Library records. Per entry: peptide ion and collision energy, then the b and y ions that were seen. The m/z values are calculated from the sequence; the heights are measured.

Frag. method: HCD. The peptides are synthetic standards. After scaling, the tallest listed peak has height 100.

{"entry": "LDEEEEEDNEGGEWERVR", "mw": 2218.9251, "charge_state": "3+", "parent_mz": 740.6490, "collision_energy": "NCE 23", "peaks": {"175.119": [1, "y1"], "229.118": [40, "b2"], "358.161": [15, "b3"], "373.209": [1, "y5^2+"], "466.241": [1, "y7^2+"], "487.203": [12, "b4"], "494.752": [8, "y8^2+"], "559.273": [3, "y9^2+"], "616.294": [15, "y10^2+"], "673.808": [25, "y11^2+"], "738.329": [45, "y12^2+"], "745.289": [3, "b6"], "802.850": [72, "y13^2+"], "867.372": [87, "y14^2+"], "874.331": [1, "b7"], "931.893": [68, "y15^2+"], "996.414": [100, "y16^2+"], "1053.928": [75, "y17^2+"], "1232.444": [1, "b10"]}}

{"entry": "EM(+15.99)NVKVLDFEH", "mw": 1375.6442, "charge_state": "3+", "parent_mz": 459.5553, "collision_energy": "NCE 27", "peaks": {"156.077": [71, "y1"], "216.598": [2, "y3^2+"], "274.111": [4, "y4^2+"], "277.085": [6, "b2"], "285.119": [17, "y2"], "330.653": [11, "y5^2+"], "359.184": [1, "b6^2+"], "380.187": [6, "y6^2+"], "391.128": [3, "b3"], "432.188": [26, "y3"], "444.235": [40, "y7^2+"], "490.197": [8, "b4"], "493.769": [11, "y8^2+"], "547.215": [100, "y4"], "550.790": [61, "y9^2+"], "618.292": [3, "b5"], "624.308": [9, "y10^2+"], "660.299": [68, "y5"], "717.360": [6, "b6"], "759.367": [24, "y6"], "887.462": [7, "y7"], "1092.539": [1, "b9"]}}

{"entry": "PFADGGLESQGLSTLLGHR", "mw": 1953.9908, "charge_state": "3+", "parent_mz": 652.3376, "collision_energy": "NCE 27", "peaks": {"175.119": [16, "y1"], "241.645": [3, "y4^2+"], "245.128": [51, "b2"], "298.187": [6, "y5^2+"], "312.178": [12, "y2"], "316.166": [27, "b3"], "348.711": [7, "y6^2+"], "369.199": [69, "y3"], "392.227": [22, "y7^2+"], "431.193": [30, "b4"], "448.769": [11, "y8^2+"], "477.280": [17, "y9^2+"], "482.283": [58, "y4"], "488.214": [5, "b5"], "541.309": [7, "y10^2+"], "545.235": [11, "b6"], "584.825": [17, "y11^2+"], "595.367": [30, "y5"], "649.347": [10, "y12^2+"], "658.320": [26, "b7"], "696.415": [38, "y6"], "705.889": [5, "y13^2+"], "734.399": [10, "y14^2+"], "762.910": [34, "y15^2+"], "783.447": [95, "y7"], "787.362": [29, "b8"], "820.424": [35, "y16^2+"], "855.942": [100, "y17^2+"], "874.394": [8, "b9"], "896.531": [14, "y8"], "929.476": [38, "y18^2+"], "953.553": [48, "y9"], "1002.453": [6, "b10"], "1059.474": [31, "b11"], "1081.611": [8, "y10"], "1168.643": [8, "y11"], "1172.558": [7, "b12"], "1297.686": [3, "y12"], "1360.638": [2, "b14"]}}

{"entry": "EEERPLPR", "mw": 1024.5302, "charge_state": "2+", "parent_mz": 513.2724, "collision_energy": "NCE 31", "peaks": {"175.119": [20, "y1"], "241.658": [3, "y4^2+"], "259.092": [5, "b2"], "272.172": [15, "y2"], "319.708": [36, "y5^2+"], "384.230": [100, "y6^2+"], "385.256": [4, "y3"], "448.751": [29, "y7^2+"], "482.309": [51, "y4"], "544.236": [11, "b4"], "754.373": [15, "b6"], "851.426": [8, "b7"]}}

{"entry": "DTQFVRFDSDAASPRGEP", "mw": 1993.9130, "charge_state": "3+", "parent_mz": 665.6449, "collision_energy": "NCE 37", "peaks": {"116.071": [48, "y1"], "217.082": [26, "b2"], "345.140": [15, "b3"], "492.209": [14, "b4"], "555.289": [81, "y5"], "642.321": [85, "y6"], "702.829": [24, "y13^2+"], "713.358": [81, "y7"], "747.378": [10, "b6"], "752.363": [39, "y14^2+"], "784.395": [57, "y8"], "825.897": [100, "y15^2+"], "889.926": [40, "y16^2+"], "899.422": [15, "y9"], "986.454": [24, "y10"], "1009.474": [22, "b8"], "1211.533": [39, "b10"], "1248.549": [11, "y12"]}}